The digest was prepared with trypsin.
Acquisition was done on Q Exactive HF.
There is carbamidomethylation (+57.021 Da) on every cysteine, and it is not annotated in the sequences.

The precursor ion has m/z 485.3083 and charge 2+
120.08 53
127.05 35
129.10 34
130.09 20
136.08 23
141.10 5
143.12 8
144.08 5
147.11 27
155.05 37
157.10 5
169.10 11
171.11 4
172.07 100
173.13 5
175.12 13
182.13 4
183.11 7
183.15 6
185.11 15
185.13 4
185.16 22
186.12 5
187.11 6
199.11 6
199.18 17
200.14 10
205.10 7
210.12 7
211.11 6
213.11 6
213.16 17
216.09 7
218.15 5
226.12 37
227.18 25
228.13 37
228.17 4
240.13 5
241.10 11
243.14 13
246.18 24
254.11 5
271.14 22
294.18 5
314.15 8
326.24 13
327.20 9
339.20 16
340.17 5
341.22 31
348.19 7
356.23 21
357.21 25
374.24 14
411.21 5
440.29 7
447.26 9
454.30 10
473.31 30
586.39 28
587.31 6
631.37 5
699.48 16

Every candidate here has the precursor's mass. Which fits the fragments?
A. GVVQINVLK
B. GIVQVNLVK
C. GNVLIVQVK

The answer is C. Matched b and y fragment ions: 4 for A, 4 for B and 8 for C.

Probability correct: 0.99
Ion assignments: 129.10 y1-H2O; 130.09 y1-NH3; 144.08 a2; 147.11 y1; 155.05 b2-NH3; 172.07 b2; 243.14 a3; 246.18 y2; 254.11 b3-NH3; 271.14 b3; 326.24 VLI internal; 327.20 NVL internal; 341.22 IVQ internal; 356.23 y3-H2O; 357.21 y3-NH3; 374.24 y3; 440.29 NVLI internal; 454.30 LIVQ internal; 473.31 y4; 586.39 y5; 699.48 y6